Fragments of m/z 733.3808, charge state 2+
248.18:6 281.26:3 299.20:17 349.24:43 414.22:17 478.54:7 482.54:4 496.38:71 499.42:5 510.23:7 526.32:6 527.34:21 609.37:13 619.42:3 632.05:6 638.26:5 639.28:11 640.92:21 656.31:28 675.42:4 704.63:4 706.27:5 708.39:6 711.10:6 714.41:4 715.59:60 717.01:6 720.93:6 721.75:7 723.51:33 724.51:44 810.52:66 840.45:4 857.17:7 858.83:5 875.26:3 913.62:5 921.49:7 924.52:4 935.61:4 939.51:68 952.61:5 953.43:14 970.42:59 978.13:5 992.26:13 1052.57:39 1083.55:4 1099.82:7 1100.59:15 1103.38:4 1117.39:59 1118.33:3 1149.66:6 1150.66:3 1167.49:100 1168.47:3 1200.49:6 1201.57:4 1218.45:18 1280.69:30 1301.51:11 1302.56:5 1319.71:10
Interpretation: NALDLESNIFTTK, high, 99%
PTMs: none | Elemental formula: C64H104N16O23 | Calculated monoisotopic mass: 1464.7460 Da | Mass error: +0.7 ppm | Cleavages seen: 11 of 12 | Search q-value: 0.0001 | Observed mass: 1464.747 Da
Peaks accounted for:
248.18 6 y2
281.26 3 b3-H2O
299.20 17 b3
349.24 43 y3
414.22 17 b4
478.54 7 unassigned
482.54 4 unassigned
496.38 71 y4
499.42 5 a5
510.23 7 b5-NH3
526.32 6 unassigned
527.34 21 b5
609.37 13 y5
619.42 3 unassigned
632.05 6 unassigned
638.26 5 b6-H2O
639.28 11 b6-NH3
640.92 21 y11++
656.31 28 b6
675.42 4 unassigned
704.63 4 unassigned
706.27 5 unassigned
708.39 6 unassigned
711.10 6 unassigned
714.41 4 unassigned
715.59 60 unassigned
717.01 6 unassigned
720.93 6 unassigned
721.75 7 unassigned
723.51 33 y6
724.51 44 parent-H2O++
810.52 66 y7
840.45 4 b8-NH3
857.17 7 unassigned
858.83 5 unassigned
875.26 3 unassigned
913.62 5 unassigned
921.49 7 y8-H2O
924.52 4 unassigned
935.61 4 unassigned
939.51 68 y8
952.61 5 b9-H2O
953.43 14 b9-NH3
970.42 59 b9
978.13 5 unassigned
992.26 13 unassigned
1052.57 39 y9
1083.55 4 unassigned
1099.82 7 unassigned
1100.59 15 b10-NH3
1103.38 4 unassigned
1117.39 59 unassigned
1118.33 3 unassigned
1149.66 6 y10-H2O
1150.66 3 unassigned
1167.49 100 y10
1168.47 3 y10 iso1
1200.49 6 unassigned
1201.57 4 unassigned
1218.45 18 b11
1280.69 30 y11
1301.51 11 unassigned
1302.56 5 unassigned
1319.71 10 b12

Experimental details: Species in the dataset: Bathymodiolus thermophilus and Bathymodiolus azoricus. Sample conditions: material: gill tissue. Digestion protease: trypsin. Fragment masses are of low resolution, good to about 0.5 m/z.